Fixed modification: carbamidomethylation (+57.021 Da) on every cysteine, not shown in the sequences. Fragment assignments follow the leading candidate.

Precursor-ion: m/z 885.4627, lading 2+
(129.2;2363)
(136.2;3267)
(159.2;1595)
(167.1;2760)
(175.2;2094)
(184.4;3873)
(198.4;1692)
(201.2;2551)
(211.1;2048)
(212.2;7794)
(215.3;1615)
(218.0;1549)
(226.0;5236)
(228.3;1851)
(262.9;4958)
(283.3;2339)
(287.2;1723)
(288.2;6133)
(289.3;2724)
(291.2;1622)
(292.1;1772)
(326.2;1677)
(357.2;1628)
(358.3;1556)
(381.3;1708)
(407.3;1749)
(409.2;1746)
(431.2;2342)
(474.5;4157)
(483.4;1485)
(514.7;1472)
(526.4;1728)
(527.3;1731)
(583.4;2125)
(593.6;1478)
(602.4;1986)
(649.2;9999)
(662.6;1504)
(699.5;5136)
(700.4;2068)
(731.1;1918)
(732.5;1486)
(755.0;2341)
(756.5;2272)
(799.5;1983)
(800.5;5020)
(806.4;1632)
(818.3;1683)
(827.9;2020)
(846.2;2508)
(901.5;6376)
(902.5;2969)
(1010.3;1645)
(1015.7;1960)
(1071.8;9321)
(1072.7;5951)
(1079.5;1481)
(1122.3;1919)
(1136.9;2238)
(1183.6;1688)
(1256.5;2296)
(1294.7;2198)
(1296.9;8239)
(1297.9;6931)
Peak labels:
m/z 175.2: y(1)
m/z 288.2: y(2)
m/z 474.5: y(4) or b(4)
m/z 602.4: y(5)
m/z 649.2: y(12)²⁺ or b(12)²⁺
m/z 699.5: b(6) or y(6)
m/z 756.5: b(7)
m/z 800.5: y(7)
m/z 901.5: y(8)
m/z 902.5: y(8) M+1
m/z 1071.8: y(10)
m/z 1072.7: y(10) M+1
m/z 1296.9: y(12)
m/z 1297.9: y(12) M+1
Leading candidate: DFPNPQGLTTPKGEIR (high, 99%)
Precursor error: +0.0 ppm; Measured neutral mass: 1768.911 Da

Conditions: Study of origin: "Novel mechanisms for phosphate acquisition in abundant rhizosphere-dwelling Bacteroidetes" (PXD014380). This one is from Flavobacterium sp. 316. Sample details: strain: DSM2064 (UW101); treatment: phosphate replete; dose: 1.4 mM KH2PO4; medium: Minimal A medium with glucose. The sample was digested using trypsin. Which instrument? Orbitrap Fusion ETD. Fragment masses are of low resolution, good to about 0.5 m/z.